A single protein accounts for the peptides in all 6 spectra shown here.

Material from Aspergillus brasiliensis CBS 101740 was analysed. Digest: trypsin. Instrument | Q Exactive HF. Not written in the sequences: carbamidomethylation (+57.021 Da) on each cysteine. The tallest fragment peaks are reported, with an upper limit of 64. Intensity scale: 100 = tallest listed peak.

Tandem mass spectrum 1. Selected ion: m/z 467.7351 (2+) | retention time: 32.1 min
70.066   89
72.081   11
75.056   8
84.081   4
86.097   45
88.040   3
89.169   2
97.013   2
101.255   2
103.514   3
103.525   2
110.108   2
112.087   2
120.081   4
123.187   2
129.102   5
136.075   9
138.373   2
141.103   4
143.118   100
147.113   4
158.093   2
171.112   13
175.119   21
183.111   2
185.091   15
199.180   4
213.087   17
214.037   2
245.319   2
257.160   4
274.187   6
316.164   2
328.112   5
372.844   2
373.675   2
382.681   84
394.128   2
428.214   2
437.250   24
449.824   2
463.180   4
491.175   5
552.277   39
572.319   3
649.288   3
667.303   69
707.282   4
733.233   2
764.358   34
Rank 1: GIPDDYVR (confidence 99%)
Fragment ions: 70.07 is imm. P | 72.08 is imm. V | 86.10 is imm. L/I | 88.04 is imm. D | 112.09 is imm. R-NH3 | 136.08 is imm. Y | 143.12 is a2 | 158.09 is y1-NH3 | 171.11 is b2 | 175.12 is y1 | 185.09 is int(PD-CO) | 213.09 is int(PD) | 257.16 is y2-NH3 | 274.19 is y2 | 328.11 is int(PDD) | 373.68 is y6-H2O++ | 382.68 is y6++ | 437.25 is y3 | 491.18 is int(PDDY) | 552.28 is y4 | 649.29 is y5-H2O | 667.30 is y5 | 764.36 is y6

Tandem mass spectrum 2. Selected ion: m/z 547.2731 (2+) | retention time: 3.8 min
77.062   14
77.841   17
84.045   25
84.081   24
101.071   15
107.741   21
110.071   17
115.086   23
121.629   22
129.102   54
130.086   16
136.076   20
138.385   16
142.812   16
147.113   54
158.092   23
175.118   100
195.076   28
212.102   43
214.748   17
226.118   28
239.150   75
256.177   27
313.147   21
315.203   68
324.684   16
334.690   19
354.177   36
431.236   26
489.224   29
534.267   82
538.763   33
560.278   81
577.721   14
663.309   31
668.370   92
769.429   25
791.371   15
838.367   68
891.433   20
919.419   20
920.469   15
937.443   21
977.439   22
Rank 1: VRYDEQQR (confidence 99%)
Fragment ions: 84.05 is imm. E-H2O | 101.07 is imm. Q | 136.08 is imm. Y | 158.09 is y1-NH3 | 175.12 is y1 | 239.15 is b2-NH3 | 256.18 is b2 | 431.24 is y3 | 489.22 is y7-NH3++ | 534.27 is b4 | 538.76 is precursor-NH3++ | 560.28 is y4 | 663.31 is b5 | 791.37 is b6 | 838.37 is y6 | 891.43 is a7 | 919.42 is b7 | 977.44 is y7-NH3

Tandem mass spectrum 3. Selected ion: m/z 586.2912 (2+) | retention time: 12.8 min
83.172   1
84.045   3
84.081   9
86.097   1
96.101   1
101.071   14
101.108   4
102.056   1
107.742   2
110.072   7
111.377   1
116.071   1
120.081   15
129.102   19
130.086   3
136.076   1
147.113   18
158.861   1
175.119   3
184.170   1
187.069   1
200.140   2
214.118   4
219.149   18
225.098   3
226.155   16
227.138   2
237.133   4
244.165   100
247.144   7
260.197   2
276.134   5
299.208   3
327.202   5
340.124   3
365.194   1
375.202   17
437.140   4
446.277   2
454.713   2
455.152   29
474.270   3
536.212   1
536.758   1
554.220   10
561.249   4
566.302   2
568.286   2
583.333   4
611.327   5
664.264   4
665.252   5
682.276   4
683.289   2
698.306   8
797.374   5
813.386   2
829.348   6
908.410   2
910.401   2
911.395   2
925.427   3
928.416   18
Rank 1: VFQVHSDDPK (confidence 99%)
Fragment ions: 84.05 is imm. Q-NH3 | 84.08 is imm. K-NH3 | 101.07 is imm. Q | 101.11 is imm. K | 110.07 is imm. H | 120.08 is imm. F | 129.10 is y1-H2O | 130.09 is y1-NH3 | 147.11 is y1 | 219.15 is a2 | 225.10 is int(HS) | 226.16 is y2-H2O | 227.14 is y2-NH3 | 237.13 is int(VH) | 244.17 is y2 | 247.14 is b2 | 276.13 is int(FQ) | 340.12 is int(HSD) | 365.19 is int(QVH) | 375.20 is b3 | 446.28 is a4 | 454.71 is y8-NH3++ | 455.15 is int(HSDD) | 474.27 is b4 | 536.76 is y9++ | 561.25 is y5 | 583.33 is a5 | 611.33 is b5 | 698.31 is y6 | 797.37 is y7 | 813.39 is b7 | 908.41 is y8-NH3 | 910.40 is b8-H2O | 911.40 is b8-NH3 | 925.43 is y8 | 928.42 is b8

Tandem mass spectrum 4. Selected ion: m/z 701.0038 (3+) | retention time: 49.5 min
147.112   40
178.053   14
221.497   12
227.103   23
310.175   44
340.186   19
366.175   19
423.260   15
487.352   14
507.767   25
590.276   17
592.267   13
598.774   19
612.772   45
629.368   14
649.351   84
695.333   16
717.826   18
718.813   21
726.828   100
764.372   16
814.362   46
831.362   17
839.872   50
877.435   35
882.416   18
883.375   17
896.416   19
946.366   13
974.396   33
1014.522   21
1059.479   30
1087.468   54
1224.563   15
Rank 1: QDRELGDCIHLDPELYK (confidence 99%)
Fragment ions: 147.11 is y1 | 227.10 is int(PE) | 310.18 is y2 | 340.19 is int(PEL) | 366.18 is int(HLD) | 423.26 is y3 | 507.77 is y8++ | 612.77 is b10++ | 649.35 is y5 | 695.33 is precursor-NH3+++ | 717.83 is b12-H2O++ | 726.83 is b12++ | 764.37 is y6 | 814.36 is b7 | 831.36 is b14-NH3++ | 839.87 is b14++ | 896.42 is b15++ | 974.40 is b8 | 1014.52 is y8 | 1059.48 is a9 | 1087.47 is b9

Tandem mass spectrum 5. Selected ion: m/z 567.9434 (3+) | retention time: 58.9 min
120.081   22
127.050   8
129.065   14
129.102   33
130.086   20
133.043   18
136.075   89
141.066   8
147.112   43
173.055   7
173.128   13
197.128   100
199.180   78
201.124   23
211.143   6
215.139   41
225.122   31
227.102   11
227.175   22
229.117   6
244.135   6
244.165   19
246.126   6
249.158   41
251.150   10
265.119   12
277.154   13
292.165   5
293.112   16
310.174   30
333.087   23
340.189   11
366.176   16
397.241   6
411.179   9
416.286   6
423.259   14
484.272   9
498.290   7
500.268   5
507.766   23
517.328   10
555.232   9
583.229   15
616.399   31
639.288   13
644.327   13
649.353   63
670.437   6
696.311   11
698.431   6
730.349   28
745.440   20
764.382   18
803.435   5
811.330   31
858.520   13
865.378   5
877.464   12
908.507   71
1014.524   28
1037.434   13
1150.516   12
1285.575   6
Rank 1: ELGDCIHLDPELYK (confidence 99%)
Fragment ions: 129.10 is y1-H2O | 130.09 is y1-NH3 | 133.04 is imm. C(cam) | 136.08 is imm. Y | 147.11 is y1 | 215.14 is a2 | 225.12 is b2-H2O | 292.17 is y2-H2O | 310.17 is y2 | 333.09 is int(GDC) | 340.19 is int(PEL) | 366.18 is int(HLD) | 411.18 is int(CIH) | 423.26 is y3 | 507.77 is y8++ | 644.33 is y10++ | 649.35 is y5 | 730.35 is y12++ | 764.38 is y6 | 877.46 is y7 | 1014.52 is y8 | 1150.52 is b10

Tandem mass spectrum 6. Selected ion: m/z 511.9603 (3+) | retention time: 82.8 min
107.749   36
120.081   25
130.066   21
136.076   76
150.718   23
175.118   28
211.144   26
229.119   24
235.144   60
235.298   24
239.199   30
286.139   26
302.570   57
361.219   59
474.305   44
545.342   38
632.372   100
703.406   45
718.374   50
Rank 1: YVGLGLDIASALVSR (confidence 99%)
Fragment ions: 136.08 is imm. Y | 175.12 is y1 | 229.12 is int(LD) | 235.14 is a2 | 286.14 is int(GLD) | 361.22 is y3 | 474.31 is y4 | 545.34 is y5 | 632.37 is y6 | 703.41 is y7 | 718.37 is b7

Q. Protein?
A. Heme haloperoxidase family profile domain-containing protein (ASPBRDRAFT_192007, A0A1L9UVW2).

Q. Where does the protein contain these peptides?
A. YVGLGLDIASALVSR (50-64), VFQVHSDDPK (65-74), QDRELGDCIHLDPELYK (119-135), ELGDCIHLDPELYK (122-135), VRYDEQQR (157-164), GIPDDYVR (197-204).

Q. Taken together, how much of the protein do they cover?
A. 58 of 244 amino acid residues (24%).